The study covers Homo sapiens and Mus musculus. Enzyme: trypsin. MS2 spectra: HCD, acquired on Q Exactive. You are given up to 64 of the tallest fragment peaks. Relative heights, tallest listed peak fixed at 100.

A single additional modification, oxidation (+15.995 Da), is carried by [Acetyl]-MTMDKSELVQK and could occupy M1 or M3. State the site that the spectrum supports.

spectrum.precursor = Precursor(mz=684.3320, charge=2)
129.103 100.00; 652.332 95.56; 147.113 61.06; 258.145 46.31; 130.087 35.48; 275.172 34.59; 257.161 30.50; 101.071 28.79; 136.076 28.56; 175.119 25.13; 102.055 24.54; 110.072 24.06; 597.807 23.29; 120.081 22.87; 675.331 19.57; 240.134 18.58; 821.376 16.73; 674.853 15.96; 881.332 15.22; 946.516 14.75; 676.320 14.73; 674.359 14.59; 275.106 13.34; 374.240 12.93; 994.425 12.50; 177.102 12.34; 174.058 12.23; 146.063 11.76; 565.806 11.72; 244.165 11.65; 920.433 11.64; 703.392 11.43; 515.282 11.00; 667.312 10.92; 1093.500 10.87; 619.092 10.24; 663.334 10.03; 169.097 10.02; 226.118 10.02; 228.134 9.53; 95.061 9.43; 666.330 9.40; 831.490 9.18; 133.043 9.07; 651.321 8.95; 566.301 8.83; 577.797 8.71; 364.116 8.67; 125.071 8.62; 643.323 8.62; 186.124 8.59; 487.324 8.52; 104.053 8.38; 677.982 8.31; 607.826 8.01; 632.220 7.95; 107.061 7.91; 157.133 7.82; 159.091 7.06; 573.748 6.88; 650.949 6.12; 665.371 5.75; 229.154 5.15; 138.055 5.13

The modification must be on M3, not on M1, to fit b1 at 174.058, b2 at 275.106 and y10^2 at 597.807. The site is M3: [Acetyl]-MTM[Oxidation]DKSELVQK.

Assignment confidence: 99%
Annotation: y1-H2O = 129.103, precursor-CH4SO^2 = 652.332, y1 = 147.113, y2-NH3 = 258.145, y1-NH3 = 130.087, y2 = 275.172, y2-H2O = 257.161, immonium Q = 101.071, immonium E = 102.055, y10^2 = 597.807, precursor-H2O^2 = 675.331, b7 = 881.332, y8 = 946.516, b2 = 275.106, y3 = 374.240, b8 = 994.425, b1 = 174.058, a1 = 146.063, y10-CH4SO^2 = 565.806, y6 = 703.392, b9 = 1093.500, y7 = 831.490, internal TM[Oxidation]D = 364.116, y4 = 487.324, immonium M = 104.053